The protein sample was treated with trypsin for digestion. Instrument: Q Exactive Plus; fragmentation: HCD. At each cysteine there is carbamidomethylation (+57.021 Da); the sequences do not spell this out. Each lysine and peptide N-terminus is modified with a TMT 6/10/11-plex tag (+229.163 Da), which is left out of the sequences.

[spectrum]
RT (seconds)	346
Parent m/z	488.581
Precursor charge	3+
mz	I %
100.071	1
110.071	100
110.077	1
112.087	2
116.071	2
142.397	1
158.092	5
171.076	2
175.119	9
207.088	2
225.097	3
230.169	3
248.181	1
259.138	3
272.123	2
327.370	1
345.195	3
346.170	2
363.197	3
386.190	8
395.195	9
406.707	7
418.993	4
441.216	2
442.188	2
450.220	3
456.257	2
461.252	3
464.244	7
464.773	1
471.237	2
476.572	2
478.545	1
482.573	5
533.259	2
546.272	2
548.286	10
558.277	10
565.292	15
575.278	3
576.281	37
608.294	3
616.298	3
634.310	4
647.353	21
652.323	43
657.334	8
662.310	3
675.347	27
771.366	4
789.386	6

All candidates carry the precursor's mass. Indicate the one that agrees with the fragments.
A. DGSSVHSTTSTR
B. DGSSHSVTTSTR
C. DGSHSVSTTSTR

A
Matched b and y ion counts: 12 for A, 7 for B and 8 for C.

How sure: 0.99
Fragment assignments: y1 175.119 | y3 363.197 | y4 464.244 | y5 565.292 | y6 652.323 | y7 789.386 | y7^2 395.195 | b1 345.195 | b4 576.281 | b5 675.347 | b6^2 406.707 | b7^2 450.220 | y1-NH3 158.092 | y2-NH3 259.138 | y3-NH3 346.170 | y6-H2O 634.310 | y7-H2O 771.366 | y7-H2O^2 386.190 | b3-H2O 471.237 | b5-H2O 657.334 | b7-H2O^2 441.216 | a3 461.252 | a4 548.286 | a5 647.353 | parent-H2O^3 482.573 | int HS-H2O 207.088 | int HS 225.097 | imm(H) 110.071 | imm(R-NH3) 112.087 | cleaved tag 230.169